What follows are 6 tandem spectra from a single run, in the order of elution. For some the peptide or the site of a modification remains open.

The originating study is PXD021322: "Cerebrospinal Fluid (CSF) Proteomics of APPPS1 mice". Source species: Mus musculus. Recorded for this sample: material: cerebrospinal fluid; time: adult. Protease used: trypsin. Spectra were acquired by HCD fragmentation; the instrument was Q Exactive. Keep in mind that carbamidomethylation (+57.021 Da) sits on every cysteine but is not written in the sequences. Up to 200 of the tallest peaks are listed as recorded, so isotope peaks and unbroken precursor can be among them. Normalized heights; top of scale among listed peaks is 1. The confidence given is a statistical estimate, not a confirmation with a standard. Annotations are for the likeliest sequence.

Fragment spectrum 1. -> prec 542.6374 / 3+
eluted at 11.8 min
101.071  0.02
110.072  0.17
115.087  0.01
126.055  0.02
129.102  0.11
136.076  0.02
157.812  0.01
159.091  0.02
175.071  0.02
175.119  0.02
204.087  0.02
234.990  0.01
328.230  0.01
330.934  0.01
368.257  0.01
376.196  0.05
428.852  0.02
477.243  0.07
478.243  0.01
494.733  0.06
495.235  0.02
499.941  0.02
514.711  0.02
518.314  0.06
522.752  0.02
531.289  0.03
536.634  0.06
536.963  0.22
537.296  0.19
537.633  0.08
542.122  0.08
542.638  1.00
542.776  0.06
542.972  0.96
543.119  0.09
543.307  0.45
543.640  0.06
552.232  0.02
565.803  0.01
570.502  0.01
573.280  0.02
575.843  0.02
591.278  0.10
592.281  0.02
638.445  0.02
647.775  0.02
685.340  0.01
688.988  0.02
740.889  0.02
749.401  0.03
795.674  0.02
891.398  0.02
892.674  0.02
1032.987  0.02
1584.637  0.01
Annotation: none
Proposed peptide: unassigned
Precursor neutral mass: 1624.890 Da

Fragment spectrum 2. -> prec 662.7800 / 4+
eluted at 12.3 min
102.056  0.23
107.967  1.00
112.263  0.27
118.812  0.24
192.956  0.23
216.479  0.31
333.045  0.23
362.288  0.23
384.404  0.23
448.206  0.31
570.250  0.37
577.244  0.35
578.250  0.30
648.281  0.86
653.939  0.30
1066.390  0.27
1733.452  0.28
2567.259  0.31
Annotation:
448.206 y4+
577.244 y5+
648.281 y6+
570.250 b10++
102.056 immonium E
578.250 y5+ iso1
Proposed peptide: TEKHQSEQGNQGQESDSEAEGEDK at M+1, probability 0.55
Precursor neutral mass: 2647.091 Da (M+1 peak)

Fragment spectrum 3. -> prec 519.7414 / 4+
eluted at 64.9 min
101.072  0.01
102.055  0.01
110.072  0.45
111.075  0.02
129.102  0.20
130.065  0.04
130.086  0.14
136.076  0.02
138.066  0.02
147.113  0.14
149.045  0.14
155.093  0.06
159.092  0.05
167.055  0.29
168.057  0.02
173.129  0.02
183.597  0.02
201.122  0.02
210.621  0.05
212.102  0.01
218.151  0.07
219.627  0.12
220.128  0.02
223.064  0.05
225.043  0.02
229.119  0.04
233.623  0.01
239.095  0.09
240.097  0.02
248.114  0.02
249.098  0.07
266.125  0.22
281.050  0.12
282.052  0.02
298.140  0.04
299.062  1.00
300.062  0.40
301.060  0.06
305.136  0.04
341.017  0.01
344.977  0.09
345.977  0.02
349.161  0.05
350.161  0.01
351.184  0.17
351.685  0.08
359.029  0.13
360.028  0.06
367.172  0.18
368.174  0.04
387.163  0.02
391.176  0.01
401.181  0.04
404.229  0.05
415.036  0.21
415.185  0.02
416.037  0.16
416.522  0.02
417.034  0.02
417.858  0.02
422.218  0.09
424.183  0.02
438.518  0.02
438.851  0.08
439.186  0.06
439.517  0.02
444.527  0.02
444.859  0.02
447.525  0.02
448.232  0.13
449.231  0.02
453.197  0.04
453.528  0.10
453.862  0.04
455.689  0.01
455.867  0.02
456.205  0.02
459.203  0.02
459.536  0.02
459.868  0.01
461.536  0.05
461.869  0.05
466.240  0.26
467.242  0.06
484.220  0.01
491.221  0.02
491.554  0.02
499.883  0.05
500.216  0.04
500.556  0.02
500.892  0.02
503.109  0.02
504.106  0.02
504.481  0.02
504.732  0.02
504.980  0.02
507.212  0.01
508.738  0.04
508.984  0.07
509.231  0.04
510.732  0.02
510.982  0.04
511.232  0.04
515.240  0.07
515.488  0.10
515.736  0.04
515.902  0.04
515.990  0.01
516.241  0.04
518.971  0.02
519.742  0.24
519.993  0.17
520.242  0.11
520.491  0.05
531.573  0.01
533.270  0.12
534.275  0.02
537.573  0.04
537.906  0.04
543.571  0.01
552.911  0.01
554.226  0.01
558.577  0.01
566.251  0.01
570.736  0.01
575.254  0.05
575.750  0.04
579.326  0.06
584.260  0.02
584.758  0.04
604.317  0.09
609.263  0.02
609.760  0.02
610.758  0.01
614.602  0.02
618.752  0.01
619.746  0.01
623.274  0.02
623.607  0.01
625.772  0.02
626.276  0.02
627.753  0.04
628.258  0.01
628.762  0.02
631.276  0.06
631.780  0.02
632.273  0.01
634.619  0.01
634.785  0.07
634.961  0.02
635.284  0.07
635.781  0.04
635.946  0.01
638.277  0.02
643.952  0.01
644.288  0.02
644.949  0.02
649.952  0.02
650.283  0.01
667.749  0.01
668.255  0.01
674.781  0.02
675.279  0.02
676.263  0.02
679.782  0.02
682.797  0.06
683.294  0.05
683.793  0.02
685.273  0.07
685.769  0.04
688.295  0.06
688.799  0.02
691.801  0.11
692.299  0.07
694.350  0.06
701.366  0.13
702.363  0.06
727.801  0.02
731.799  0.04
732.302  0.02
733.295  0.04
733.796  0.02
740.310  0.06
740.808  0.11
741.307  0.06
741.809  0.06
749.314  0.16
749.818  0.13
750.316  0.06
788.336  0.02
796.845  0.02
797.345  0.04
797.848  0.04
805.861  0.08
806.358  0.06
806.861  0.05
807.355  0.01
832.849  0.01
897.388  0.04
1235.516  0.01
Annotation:
147.113 y1+
218.151 y2+
404.229 y3+
533.270 y4+
604.317 y5+
701.366 y6+
351.184 y6++
584.260 y10++
634.785 y11++
691.801 y12++
461.536 y12+++
749.314 y13++
499.883 y13+++
805.861 y14++
537.573 y14+++
266.125 b2+
367.172 b3+
466.240 b4+
233.623 b4++
579.326 b5+
694.350 b6+
631.276 b11++
688.295 b12++
459.203 b12+++
515.240 b14+++
643.952 b17+++
129.102 y1-H2O+
130.086 y1-NH3+
201.122 y2-NH3+
575.254 y10-H2O++
625.772 y11-H2O++
626.276 y11-NH3++
682.797 y12-H2O++
740.310 y13-H2O++
740.808 y13-NH3++
796.845 y14-H2O++
797.345 y14-NH3++
897.388 y16-NH3++
248.114 b2-H2O+
249.098 b2-NH3+
349.161 b3-H2O+
448.232 b4-H2O+
679.782 b12-NH3++
515.488 precursor-NH3++++
519.742 precursor++++
212.102 internal NP
229.119 internal LD
298.140 internal PAE
387.163 internal AEW
484.220 internal PAEW
101.072 immonium Q
102.055 immonium E
110.072 immonium H
159.092 immonium W
111.075 immonium H iso1
350.161 b3-H2O+ iso1
351.685 y6++ iso1
368.174 b3+ iso1
449.231 b4-H2O+ iso1
459.536 b12+++ iso1
459.868 b12+++ iso2
461.869 y12+++ iso1
467.242 b4+ iso1
500.216 y13+++ iso1
500.556 y13+++ iso2
500.892 y13+++ iso3
515.736 precursor-NH3++++ iso1
515.990 precursor-NH3++++ iso2
519.993 precursor++++ iso1
520.242 precursor++++ iso2
520.491 precursor++++ iso3
534.275 y4+ iso1
537.906 y14+++ iso1
631.780 b11++ iso1
635.284 y11++ iso1
635.781 y11++ iso2
644.288 b17+++ iso1
683.294 y12-H2O++ iso1
683.793 y12-H2O++ iso2
688.799 b12++ iso1
692.299 y12++ iso1
702.363 y6+ iso1
741.307 y13-NH3++ iso1
741.809 y13-NH3++ iso2
749.818 y13++ iso1
750.316 y13++ iso2
797.848 y14-NH3++ iso1
806.358 y14++ iso1
806.861 y14++ iso2
Proposed peptide: HQTVLDNTEGKNPAEWAK plus a calcium ion in place of two protons (+37.947 Da), site not determined, probability 0.90
Precursor neutral mass: 2074.936 Da

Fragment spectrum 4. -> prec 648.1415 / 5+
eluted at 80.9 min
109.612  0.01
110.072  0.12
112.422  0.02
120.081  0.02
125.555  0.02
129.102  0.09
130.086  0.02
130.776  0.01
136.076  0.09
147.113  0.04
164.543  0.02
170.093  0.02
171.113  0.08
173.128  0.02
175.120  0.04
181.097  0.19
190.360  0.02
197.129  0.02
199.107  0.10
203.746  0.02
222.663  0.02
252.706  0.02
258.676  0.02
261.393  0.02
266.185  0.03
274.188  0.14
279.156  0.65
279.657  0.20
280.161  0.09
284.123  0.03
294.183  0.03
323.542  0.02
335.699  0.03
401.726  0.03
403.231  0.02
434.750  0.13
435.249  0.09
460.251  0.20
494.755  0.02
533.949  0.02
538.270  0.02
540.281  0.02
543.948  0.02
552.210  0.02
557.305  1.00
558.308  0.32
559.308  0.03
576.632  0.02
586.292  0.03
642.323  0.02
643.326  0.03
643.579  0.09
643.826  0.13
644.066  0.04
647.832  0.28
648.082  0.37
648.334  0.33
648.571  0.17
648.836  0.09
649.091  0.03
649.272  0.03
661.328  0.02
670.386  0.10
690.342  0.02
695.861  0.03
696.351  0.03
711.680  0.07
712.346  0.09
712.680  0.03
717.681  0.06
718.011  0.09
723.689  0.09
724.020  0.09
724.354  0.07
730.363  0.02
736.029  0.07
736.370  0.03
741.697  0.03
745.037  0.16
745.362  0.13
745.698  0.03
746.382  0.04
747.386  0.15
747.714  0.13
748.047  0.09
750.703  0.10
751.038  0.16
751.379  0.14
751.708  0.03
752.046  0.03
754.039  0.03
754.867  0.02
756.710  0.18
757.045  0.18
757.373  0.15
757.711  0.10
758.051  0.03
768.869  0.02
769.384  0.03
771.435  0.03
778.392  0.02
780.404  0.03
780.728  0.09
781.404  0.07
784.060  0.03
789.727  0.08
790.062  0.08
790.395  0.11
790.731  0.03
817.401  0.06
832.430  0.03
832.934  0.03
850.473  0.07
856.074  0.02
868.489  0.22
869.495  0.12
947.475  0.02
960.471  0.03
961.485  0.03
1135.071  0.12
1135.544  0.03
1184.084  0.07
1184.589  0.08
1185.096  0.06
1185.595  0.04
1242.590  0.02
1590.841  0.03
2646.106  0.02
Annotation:
175.120 y1+
274.188 y2+
403.231 y3+
460.251 y4+
557.305 y5+
279.156 y5++
670.386 y6+
335.699 y6++
771.435 y7+
868.489 y8+
434.750 y8++
850.473 y16++
586.292 b10++
1242.590 b11+
690.342 b12++
832.430 b15++
947.475 b17++
723.689 b20+++
756.710 b21+++
1184.084 b22++
789.727 b22+++
540.281 y5-NH3+
171.113 internal PT-CO
181.097 internal PT-H2O
197.129 internal VP
199.107 internal PT
284.123 internal PGE
110.072 immonium H
136.076 immonium Y
279.657 y5++ iso1
280.161 y5++ iso2
435.249 y8++ iso1
558.308 y5+ iso1
559.308 y5+ iso2
724.020 b20+++ iso1
724.354 b20+++ iso2
757.045 b21+++ iso1
757.373 b21+++ iso2
757.711 b21+++ iso3
790.062 b22+++ iso1
790.395 b22+++ iso2
790.731 b22+++ iso3
832.934 b15++ iso1
869.495 y8+ iso1
1184.589 b22++ iso1
1185.096 b22++ iso2
1185.595 b22++ iso3
Proposed peptide: NMATRPYSIHAHGVKTESSTVVPTLPGEVR at M+2, probability 0.99
Bonds covered: 16 of 29
Precursor neutral mass: 3235.671 Da (M+2 peak)
Stretches of unproven order: N1-H10, G13-V14, T16-E17, S18-T20

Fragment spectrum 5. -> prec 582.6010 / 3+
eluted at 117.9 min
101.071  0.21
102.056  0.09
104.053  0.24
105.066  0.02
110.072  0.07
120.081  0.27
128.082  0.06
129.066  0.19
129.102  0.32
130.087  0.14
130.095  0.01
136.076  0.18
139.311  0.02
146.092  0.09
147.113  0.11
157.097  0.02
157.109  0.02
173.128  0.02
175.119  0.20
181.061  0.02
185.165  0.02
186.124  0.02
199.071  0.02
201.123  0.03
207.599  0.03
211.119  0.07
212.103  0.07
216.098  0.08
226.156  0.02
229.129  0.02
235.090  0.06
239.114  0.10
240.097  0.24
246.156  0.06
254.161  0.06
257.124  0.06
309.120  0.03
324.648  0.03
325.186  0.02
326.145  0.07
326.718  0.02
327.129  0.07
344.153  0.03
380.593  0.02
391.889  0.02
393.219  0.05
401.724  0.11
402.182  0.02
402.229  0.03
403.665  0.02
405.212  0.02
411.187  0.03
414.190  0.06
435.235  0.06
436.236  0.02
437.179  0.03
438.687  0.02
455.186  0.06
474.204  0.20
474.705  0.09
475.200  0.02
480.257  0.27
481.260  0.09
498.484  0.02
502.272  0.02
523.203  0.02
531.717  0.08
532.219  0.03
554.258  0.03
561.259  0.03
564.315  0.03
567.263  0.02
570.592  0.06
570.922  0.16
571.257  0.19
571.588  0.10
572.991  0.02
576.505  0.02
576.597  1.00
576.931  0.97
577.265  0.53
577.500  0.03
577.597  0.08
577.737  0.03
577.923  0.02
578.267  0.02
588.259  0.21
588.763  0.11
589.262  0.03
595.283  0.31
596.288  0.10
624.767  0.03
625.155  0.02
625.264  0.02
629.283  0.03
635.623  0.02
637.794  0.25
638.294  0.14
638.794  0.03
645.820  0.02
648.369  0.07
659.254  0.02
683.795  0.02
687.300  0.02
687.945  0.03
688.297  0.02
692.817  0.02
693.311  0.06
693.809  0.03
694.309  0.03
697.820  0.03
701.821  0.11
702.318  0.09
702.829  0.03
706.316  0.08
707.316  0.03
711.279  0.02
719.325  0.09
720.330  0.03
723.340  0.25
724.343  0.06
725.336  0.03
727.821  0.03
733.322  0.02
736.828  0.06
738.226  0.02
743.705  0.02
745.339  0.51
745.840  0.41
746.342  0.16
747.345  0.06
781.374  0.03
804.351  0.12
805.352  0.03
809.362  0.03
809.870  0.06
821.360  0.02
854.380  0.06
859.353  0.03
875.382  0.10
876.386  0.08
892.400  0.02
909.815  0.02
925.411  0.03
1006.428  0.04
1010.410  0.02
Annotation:
175.119 y1+
246.156 y2+
393.219 y3+
480.257 y4+
595.283 y5+
723.340 y6+
854.380 y7+
925.411 y8+
531.717 y9++
588.259 y10++
637.794 y11++
701.821 y12++
745.339 y13++
809.362 y14++
257.124 b2+
344.153 b3+
821.360 b7+
892.400 b8+
157.109 y1-H2O+
706.316 y6-NH3+
523.203 y9-NH3++
629.283 y11-NH3++
692.817 y12-H2O++
693.311 y12-NH3++
736.828 y13-NH3++
239.114 b2-H2O+
240.097 b2-NH3+
326.145 b3-H2O+
327.129 b3-NH3+
455.186 b4-NH3+
554.258 b5-NH3+
804.351 b7-NH3+
875.382 b8-NH3+
1006.428 b9-NH3+
101.071 a1+
229.129 a2+
576.597 precursor-H2O+++
216.098 internal QS
104.053 immonium M
120.081 immonium F
481.260 y4+ iso1
532.219 y9++ iso1
576.931 precursor-H2O+++ iso1
577.265 precursor-H2O+++ iso2
577.597 precursor-H2O+++ iso3
588.763 y10++ iso1
589.262 y10++ iso2
596.288 y5+ iso1
638.294 y11++ iso1
638.794 y11++ iso2
693.809 y12-NH3++ iso1
694.309 y12-NH3++ iso2
702.318 y12++ iso1
707.316 y6-NH3+ iso1
724.343 y6+ iso1
745.840 y13++ iso1
746.342 y13++ iso2
805.352 b7-NH3+ iso1
876.386 b8-NH3+ iso1
Proposed peptide: QQSQVLDAMQDSFAR with a sodium ion in place of a proton (+21.982 Da); the site is not settled, probability 0.90
Precursor neutral mass: 1744.781 Da

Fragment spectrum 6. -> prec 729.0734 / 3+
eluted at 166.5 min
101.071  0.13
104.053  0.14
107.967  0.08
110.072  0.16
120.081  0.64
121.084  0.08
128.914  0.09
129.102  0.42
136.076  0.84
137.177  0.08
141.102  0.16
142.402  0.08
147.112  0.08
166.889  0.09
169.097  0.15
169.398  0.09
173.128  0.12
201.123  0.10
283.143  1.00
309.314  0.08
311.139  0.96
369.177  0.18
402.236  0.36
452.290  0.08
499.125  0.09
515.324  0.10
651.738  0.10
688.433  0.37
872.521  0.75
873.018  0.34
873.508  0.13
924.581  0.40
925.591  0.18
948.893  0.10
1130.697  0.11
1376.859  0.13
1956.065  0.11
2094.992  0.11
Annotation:
147.112 y1+
402.236 y4+
515.324 y5+
924.581 y9+
688.433 y13++
872.521 y17++
311.139 b2+
129.102 y1-H2O+
283.143 a2+
141.102 internal PA-CO
169.097 internal PA
369.177 internal PAAE
101.071 immonium Q
104.053 immonium M
120.081 immonium F
136.076 immonium Y
121.084 immonium F iso1
873.018 y17++ iso1
925.591 y9+ iso1
Proposed peptide: YFMPAAEPLQLPAIKLPTGK, probability 0.90
Bonds covered: 7 of 19
Precursor neutral mass: 2184.198 Da
Termini: one end was not made by the enzyme
Stretches of unproven order: Y1-F2, P4-E7, P8-L11, P12-K15, P17-G19